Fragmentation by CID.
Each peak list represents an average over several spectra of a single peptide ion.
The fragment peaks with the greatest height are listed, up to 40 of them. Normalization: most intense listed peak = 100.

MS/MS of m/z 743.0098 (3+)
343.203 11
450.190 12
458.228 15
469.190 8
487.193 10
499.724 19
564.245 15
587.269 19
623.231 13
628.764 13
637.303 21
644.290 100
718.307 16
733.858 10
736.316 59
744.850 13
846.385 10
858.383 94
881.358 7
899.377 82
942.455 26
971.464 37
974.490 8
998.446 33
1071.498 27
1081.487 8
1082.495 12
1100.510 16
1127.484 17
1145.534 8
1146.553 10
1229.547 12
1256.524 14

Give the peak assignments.
343.20 y3 | 458.23 y4 | 587.27 y5 | 644.29 y6 | 858.38 y8 | 971.46 y9 | 1100.51 y10 | 1229.55 y11 | 623.23 b6 | 736.32 b7 | 899.38 b8 | 450.19 b8++ | 998.45 b9 | 499.72 b9++ | 1127.48 b10 | 564.25 b10++ | 1256.52 b11 | 628.76 b11++ | 1082.50 y10-H2O | 718.31 b7-H2O | 881.36 b8-H2O | 487.19 int. EEID

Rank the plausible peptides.
HPDADSLYVEEIDVGEDAPR
Reliability: near certain

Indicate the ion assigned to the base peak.
The peak at m/z 644.290 belongs to y6, i.e. the last 6 residues (GEDAPR), charge 1+.

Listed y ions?
y3, y4, y5, y6, y8, y9, y10 and y11.

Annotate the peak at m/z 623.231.
m/z: 623.231 | Ion: b6 | Description: the first 6 residues (HPDADS), charge 1+